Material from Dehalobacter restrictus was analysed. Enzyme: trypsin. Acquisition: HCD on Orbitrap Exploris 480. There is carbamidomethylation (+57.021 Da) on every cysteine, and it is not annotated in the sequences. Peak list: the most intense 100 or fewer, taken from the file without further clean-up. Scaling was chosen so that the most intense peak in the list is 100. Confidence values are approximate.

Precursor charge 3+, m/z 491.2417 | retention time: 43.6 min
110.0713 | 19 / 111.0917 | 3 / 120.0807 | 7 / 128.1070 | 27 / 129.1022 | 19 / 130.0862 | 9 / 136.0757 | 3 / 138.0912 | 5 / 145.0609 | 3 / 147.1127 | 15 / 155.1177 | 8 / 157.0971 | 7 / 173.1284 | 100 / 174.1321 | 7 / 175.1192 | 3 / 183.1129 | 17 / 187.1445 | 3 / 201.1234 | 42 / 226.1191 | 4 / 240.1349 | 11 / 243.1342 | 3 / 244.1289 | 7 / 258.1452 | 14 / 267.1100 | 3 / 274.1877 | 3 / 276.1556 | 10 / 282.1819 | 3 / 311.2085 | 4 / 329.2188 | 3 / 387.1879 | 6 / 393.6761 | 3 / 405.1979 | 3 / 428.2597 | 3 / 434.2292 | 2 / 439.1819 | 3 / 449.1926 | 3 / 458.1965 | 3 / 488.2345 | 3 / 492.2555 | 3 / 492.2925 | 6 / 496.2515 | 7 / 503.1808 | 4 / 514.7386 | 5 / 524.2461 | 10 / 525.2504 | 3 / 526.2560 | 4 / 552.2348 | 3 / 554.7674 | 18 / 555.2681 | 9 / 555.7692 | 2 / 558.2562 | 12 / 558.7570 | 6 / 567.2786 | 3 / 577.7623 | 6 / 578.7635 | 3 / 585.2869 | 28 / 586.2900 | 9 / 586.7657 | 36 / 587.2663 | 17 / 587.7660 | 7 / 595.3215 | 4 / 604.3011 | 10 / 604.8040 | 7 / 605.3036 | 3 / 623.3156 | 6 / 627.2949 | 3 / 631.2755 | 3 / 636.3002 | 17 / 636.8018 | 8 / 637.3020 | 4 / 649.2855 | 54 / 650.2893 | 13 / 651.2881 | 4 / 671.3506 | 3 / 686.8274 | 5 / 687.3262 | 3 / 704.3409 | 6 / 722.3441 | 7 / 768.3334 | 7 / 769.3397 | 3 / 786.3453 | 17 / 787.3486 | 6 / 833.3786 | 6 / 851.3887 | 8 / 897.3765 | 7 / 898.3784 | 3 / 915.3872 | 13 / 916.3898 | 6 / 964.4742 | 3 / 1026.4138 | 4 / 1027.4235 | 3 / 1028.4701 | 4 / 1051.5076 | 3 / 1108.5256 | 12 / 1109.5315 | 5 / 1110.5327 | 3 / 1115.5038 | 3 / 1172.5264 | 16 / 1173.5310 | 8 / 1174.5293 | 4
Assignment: VTVGSIEHPM[+15.9949]EEK
Probability: 99%
Elemental formula: C62H102N16O23S | Calculated monoisotopic mass: 1470.7024 Da | Species: Dehalobacter restrictus
Fragment matches:
| m/z | ion |
|---|---|
| 110.0713 | immonium H |
| 129.1022 | y1-H2O |
| 130.0862 | y1-NH3 |
| 145.0609 | internal-GS |
| 147.1127 | y1 |
| 157.0971 | internal-VG |
| 173.1284 | a2 |
| 174.1321 | a2 isotope |
| 183.1129 | b2-H2O |
| 201.1234 | b2 |
| 226.1191 | internal-VGS-H2O |
| 243.1342 | internal-IE |
| 244.1289 | internal-VGS |
| 258.1452 | y2-H2O |
| 267.1100 | internal-EH |
| 276.1556 | y2 |
| 282.1819 | b3-H2O |
| 387.1879 | y3-H2O |
| 393.6761 | y6++ |
| 405.1979 | y3 |
| 449.1926 | y7-H2O++ |
| 458.1965 | y7++ |
| 488.2345 | y4-CH4SO |
| 503.1808 | internal-PM[+15.9949]EE |
| 514.7386 | y8++ |
| 526.2560 | y9-CH4SO++ |
| 552.2348 | y4 |
| 554.7674 | y10-CH4SO++ |
| 555.2681 | y10-CH4SO++ isotope |
| 555.7692 | y10-CH4SO++ 2nd isotope |
| 558.2562 | y9++ |
| 558.7570 | y9++ isotope |
| 577.7623 | y10-H2O++ |
| 585.2869 | y5-CH4SO |
| 586.2900 | y5-CH4SO isotope |
| 586.7657 | y10++ |
| 587.2663 | y10++ isotope |
| 587.7660 | y10++ 2nd isotope |
| 604.3011 | y11-CH4SO++ |
| 604.8040 | y11-CH4SO++ isotope |
| 605.3036 | y11-CH4SO++ 2nd isotope |
| 627.2949 | y11-H2O++ |
| 631.2755 | y5-H2O |
| 636.3002 | y11++ |
| 636.8018 | y11++ isotope |
| 637.3020 | y11++ 2nd isotope |
| 649.2855 | y5 |
| 650.2893 | y5 isotope |
| 651.2881 | y5 2nd isotope |
| 686.8274 | y12++ |
| 687.3262 | y12++ isotope |
| 722.3441 | y6-CH4SO |
| 768.3334 | y6-H2O |
| 769.3397 | y6-H2O isotope |
| 786.3453 | y6 |
| 787.3486 | y6 isotope |
| 851.3887 | y7-CH4SO |
| 897.3765 | y7-H2O |
| 898.3784 | y7-H2O isotope |
| 915.3872 | y7 |
| 916.3898 | y7 isotope |
| 964.4742 | y8-CH4SO |
| 1028.4701 | y8 |
| 1051.5076 | y9-CH4SO |
| 1108.5256 | y10-CH4SO |
| 1109.5315 | y10-CH4SO isotope |
| 1110.5327 | y10-CH4SO 2nd isotope |
| 1115.5038 | y9 |
| 1172.5264 | y10 |
| 1173.5310 | y10 isotope |
| 1174.5293 | y10 2nd isotope |